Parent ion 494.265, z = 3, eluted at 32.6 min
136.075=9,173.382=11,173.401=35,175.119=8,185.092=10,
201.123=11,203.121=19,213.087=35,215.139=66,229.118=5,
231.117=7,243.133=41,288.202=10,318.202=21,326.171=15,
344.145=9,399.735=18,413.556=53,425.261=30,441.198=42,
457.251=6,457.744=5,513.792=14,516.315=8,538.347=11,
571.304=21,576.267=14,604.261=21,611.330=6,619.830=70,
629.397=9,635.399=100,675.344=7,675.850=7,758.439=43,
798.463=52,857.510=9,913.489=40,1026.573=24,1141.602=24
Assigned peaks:
y1+ 175.119
y2+ 288.202
y3+ 425.261
y4+ 538.347
y5+ 635.399
y5++ 318.202
y6+ 798.463
y6++ 399.735
y7+ 913.489
y7++ 457.251
y8+ 1026.573
y8++ 513.792
y9+ 1141.602
y9++ 571.304
y10++ 619.830
y10+++ 413.556
b2+ 243.133
y11-H2O++ 675.344
a2+ 215.139
internal-PD-CO 185.092
internal-DL-CO 201.123
internal-PD 213.087
internal-DL 229.118
internal-PDL 326.171
internal-DLD 344.145
internal-PDLD 441.198
internal-PDLDY 604.261
Y immonium 136.075
y11-H2O++ 13C 675.850
Possible sequences: {"IEPDLDYPIHLR": "99%"}
Monoisotopic mass: 1479.7722 Da | Intensity explained: 82% | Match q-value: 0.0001 | Protein: Protease 2 (ptrB, A0A0D8FYJ7) | Position in protein: 127-138 | Precursor neutral mass: 1479.773 Da | Order taken from the database: I1-E2
Likely co-fragmented peptide: MVEIVERL [z=2] - b2+ 231.117, y4+ 516.315, y5+ 629.397, y6+ 758.439, y7+ 857.510

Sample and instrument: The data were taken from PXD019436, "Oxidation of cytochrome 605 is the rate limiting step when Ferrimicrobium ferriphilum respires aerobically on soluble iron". The sample is from Ferrimicrobium acidiphilum DSM 19497. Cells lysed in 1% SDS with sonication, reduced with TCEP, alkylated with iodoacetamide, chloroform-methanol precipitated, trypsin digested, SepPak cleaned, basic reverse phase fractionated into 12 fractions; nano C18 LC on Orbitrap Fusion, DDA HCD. The sample: run type: fraction series; strain: DSM 19497; material: cells; fraction: basic reverse phase fraction 08. Enzyme used for proteolysis: trypsin. The instrument in this experiment was Orbitrap Fusion; ions were fragmented by HCD.